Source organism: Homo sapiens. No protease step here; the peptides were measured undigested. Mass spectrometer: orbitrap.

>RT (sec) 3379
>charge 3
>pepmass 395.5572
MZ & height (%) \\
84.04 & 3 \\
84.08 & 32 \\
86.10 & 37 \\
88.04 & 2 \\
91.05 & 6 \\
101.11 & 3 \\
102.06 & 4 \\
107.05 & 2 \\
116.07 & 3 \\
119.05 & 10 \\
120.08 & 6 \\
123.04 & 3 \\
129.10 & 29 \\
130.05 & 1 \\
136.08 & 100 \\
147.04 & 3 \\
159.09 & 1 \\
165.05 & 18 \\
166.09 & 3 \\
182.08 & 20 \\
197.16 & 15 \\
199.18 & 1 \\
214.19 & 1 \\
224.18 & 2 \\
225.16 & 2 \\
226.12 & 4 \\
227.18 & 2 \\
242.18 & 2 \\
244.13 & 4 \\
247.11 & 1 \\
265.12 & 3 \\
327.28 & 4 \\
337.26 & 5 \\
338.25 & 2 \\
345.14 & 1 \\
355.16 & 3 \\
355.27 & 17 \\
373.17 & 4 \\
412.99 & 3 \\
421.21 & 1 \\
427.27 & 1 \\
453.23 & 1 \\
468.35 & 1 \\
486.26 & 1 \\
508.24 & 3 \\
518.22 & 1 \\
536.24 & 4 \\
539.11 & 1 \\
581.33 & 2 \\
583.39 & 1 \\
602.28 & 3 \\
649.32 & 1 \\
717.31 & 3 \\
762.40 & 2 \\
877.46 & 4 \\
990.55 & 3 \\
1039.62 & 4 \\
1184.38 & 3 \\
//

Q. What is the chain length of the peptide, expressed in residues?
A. 9 residues.

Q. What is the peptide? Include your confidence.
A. KIIIDKEYY (99%)

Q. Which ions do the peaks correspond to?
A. 84.04 E-18 immonium; 84.08 K-17 immonium; 86.10 L/I immonium; 88.04 D immonium; 101.11 a1; 102.06 E immonium; 136.08 Y immonium; 182.08 y1; 199.18 int. II-28; 214.19 a2; 224.18 b2-18; 225.16 b2-17; 227.18 int. II; 242.18 b2; 244.13 int. DK; 327.28 a3; 337.26 b3-18; 338.25 b3-17; 345.14 y2; 355.16 int. DKE-18; 355.27 b3; 373.17 int. DKE; 421.21 int. KEY; 468.35 b4; 486.26 int. IDKE; 536.24 int. DKEY; 583.39 b5; 602.28 y4; 717.31 y5

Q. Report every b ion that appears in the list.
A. b2, b3, b4 and b5.

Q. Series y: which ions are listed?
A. y1, y2, y4 and y5.

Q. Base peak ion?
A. That's Y immonium at m/z 136.08, in other words the immonium ion of tyrosine.

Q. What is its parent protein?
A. COP9 signalosome complex subunit 6 (COPS6, Q7L5N1), residues 97 to 105.